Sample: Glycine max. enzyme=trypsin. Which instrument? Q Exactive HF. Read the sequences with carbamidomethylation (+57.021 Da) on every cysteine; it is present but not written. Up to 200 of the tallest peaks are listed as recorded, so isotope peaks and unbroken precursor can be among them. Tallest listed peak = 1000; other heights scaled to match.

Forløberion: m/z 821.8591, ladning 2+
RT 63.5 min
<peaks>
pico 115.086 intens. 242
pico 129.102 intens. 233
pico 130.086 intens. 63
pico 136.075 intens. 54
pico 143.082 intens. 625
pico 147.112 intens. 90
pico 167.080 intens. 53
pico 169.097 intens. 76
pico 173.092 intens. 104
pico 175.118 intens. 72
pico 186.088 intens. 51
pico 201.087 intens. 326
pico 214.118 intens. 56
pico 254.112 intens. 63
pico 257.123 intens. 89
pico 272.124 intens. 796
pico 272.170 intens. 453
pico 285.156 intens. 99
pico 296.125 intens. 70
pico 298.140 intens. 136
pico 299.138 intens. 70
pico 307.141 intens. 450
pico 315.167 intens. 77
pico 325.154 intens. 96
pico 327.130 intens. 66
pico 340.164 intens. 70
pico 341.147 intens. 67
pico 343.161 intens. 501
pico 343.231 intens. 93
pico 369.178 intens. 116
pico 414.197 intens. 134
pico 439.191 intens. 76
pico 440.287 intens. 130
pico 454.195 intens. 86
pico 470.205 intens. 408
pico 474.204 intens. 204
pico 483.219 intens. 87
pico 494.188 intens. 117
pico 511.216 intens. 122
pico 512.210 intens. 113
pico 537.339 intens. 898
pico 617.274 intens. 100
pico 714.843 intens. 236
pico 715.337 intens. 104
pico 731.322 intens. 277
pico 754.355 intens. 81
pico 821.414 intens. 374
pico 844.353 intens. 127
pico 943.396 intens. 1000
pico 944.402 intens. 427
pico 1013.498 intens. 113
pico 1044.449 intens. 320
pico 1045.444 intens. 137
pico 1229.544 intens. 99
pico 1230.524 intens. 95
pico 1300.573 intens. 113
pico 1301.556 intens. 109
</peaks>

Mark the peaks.
a2 = 115.086, y1-18 = 129.102, y1-17 = 130.086, immonium Y = 136.075, b2 = 143.082, y1 = 147.112, internal AT = 173.092, internal AN = 186.088, internal AE = 201.087, b3-18 = 254.112, internal AAN = 257.123, b3 = 272.124, y2 = 307.141, a4 = 315.167, b4-18 = 325.154, internal PDN = 327.130, b4 = 343.161, b5 = 414.197, y3 = 470.205, b6-17 = 511.216, y4 = 617.274, y5 = 731.322, y7 = 943.396, y7 M+1 = 944.402, y8 = 1044.449, y8 M+1 = 1045.444, y11 = 1300.573

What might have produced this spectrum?
AAEAANATPDNFYCK
Reliability: 99%

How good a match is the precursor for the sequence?
Since the calculated m/z is 821.8619, the error works out to -3.5 ppm.

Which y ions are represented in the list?
y1, y2, y3, y4, y5, y7, y8 and y11.

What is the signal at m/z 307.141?
The identity of the m/z 307.141 peak is y2: the last 2 residues (CK), charge 1+.